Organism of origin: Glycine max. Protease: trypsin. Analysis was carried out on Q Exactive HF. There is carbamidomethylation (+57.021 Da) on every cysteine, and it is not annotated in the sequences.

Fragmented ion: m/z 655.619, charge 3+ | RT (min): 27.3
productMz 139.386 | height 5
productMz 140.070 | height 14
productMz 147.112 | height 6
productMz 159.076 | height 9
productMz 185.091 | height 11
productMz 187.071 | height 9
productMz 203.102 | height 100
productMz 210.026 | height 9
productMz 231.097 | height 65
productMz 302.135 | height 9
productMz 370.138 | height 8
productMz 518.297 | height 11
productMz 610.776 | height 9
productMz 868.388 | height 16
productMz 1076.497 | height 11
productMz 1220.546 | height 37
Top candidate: TEASNNQGSGENEENKEK, 90%
PTMs: none; Elemental formula: C75H121N25O37; Intensity explained: 81%; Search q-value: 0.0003
Ions assigned: 147.11: y1 | 159.08: int AS | 187.07: int GE | 203.10: a2 | 231.10: b2 | 302.14: b3 | 518.30: y4 | 610.78: y11++ | 1076.50: y9 | 1220.55: y11